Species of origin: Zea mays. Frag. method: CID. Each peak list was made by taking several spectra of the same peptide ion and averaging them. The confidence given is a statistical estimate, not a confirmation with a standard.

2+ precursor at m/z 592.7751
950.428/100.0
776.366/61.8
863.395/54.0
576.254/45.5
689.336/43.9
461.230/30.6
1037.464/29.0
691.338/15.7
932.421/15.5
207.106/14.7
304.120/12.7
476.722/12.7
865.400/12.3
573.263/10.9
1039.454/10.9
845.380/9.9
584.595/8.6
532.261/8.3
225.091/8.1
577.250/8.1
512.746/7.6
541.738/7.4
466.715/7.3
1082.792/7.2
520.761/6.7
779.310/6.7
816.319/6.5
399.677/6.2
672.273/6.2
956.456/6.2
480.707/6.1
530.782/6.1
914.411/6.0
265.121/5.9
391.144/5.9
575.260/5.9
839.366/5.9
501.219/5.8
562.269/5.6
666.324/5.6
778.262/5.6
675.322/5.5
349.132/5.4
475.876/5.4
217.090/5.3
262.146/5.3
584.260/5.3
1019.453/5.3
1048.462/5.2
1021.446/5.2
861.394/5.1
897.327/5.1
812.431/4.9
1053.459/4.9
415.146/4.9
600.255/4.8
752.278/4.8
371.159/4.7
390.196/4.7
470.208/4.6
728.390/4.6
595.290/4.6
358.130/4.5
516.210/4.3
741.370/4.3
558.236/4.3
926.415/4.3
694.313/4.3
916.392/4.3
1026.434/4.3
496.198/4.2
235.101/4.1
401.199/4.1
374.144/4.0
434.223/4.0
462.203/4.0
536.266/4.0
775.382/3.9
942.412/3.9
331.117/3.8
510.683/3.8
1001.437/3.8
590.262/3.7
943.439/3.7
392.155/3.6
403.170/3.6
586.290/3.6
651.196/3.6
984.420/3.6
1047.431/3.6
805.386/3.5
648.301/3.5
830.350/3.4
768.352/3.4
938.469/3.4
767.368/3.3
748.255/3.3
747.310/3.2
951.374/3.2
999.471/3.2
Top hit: FSSSSLDAEGGK [very strong, 99%]
Formula: C49H77N13O21; Monoisotopic mass: 1183.5357 Da; Explained intensity: 53%; Cleavages seen: 8 of 11; Stretches of unproven order: E9-K12
Peak identities: 390.196 -> y4; 461.230 -> y5; 576.254 -> y6; 689.336 -> y7; 776.366 -> y8; 863.395 -> y9; 950.428 -> y10; 1037.464 -> y11; 235.101 -> b2; 496.198 -> b5; 558.236 -> y6-H2O; 845.380 -> y9-H2O; 932.421 -> y10-H2O; 466.715 -> y10-H2O^2; 1019.453 -> y11-H2O; 217.090 -> b2-H2O; 304.120 -> b3-H2O; 207.106 -> a2; 584.260 -> precursor-NH3^2; 349.132 -> internal SSSS; 403.170 -> internal SSLD; 577.250 -> y6+i